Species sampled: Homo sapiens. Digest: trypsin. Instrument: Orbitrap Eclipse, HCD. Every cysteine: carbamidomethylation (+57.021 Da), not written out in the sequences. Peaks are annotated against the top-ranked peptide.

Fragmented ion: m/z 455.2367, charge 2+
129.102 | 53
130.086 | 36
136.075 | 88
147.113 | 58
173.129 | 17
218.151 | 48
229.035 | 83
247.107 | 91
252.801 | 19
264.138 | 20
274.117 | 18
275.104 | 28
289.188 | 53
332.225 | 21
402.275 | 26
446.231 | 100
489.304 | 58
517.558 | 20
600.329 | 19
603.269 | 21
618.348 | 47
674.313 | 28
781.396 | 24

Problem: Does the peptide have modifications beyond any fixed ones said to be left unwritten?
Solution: Nope.

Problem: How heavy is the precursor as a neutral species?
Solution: 908.459 Da, calculated as (m/z − 1.00728) × 2.

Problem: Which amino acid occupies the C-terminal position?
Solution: Lysine (K)

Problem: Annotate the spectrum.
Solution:
129.102: y1-18
130.086: y1-17
136.075: Y immonium
147.113: y1
218.151: y2
264.138: a2
274.117: b2-18
275.104: b2-17
289.188: y3
402.275: y4
446.231: parent-18^2+
489.304: y5
618.348: y6
674.313: b6-18

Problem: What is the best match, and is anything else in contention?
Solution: QYESLAAK
Probability correct: 99%
Other candidates: n/a

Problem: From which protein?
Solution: Alpha-internexin (INA, Q16352), residues 271 to 278; it is shared, with other genes numbering 1.

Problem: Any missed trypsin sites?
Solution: Count: 0.